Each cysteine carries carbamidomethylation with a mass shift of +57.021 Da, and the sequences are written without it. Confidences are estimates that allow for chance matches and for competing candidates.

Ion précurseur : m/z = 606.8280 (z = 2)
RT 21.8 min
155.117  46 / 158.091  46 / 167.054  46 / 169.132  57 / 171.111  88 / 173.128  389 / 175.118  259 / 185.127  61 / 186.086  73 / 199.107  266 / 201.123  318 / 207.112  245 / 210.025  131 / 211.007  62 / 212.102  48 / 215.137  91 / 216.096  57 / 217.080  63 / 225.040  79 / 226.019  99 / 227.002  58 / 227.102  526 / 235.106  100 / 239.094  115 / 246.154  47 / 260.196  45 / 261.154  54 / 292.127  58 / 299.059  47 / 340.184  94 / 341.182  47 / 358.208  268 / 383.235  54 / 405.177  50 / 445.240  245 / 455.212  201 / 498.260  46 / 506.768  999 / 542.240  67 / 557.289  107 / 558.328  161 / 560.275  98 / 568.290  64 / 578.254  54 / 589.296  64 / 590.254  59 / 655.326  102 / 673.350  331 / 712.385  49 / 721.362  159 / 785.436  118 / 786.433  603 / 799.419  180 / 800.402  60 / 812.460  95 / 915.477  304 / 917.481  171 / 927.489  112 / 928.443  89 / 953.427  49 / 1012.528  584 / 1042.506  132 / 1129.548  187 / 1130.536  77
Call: VTPEIDISPNK, probability 99%
Modifications: none | Molecular formula: C53H89N13O19 | Share of listed intensity explained: 60% | Bond coverage: 9 of 10 | Precursor neutral mass: 1211.641 Da | Order not shown by the fragments: N10-K11
Peak assignments: 261.154 [y2]; 358.208 [y3]; 445.240 [y4]; 558.328 [y5]; 673.350 [y6]; 786.433 [y7]; 915.477 [y8]; 1012.528 [y9]; 506.768 [y9++]; 557.289 [y10++]; 201.123 [b2]; 655.326 [b6]; 341.182 [y3-NH3]; 498.260 [y9-NH3++]; 173.128 [a2]; 171.111 [internal TP-CO]; 199.107 [internal TP]; 212.102 [internal PN]; 227.102 [internal PE]; 340.184 [internal PEI]; 455.212 [internal PEID]

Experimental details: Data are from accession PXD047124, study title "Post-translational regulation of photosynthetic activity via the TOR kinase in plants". Material from Nicotiana benthamiana was analysed. Enzyme: trypsin. The peptide ions were fragmented by HCD; the mass spectrometer was Q Exactive.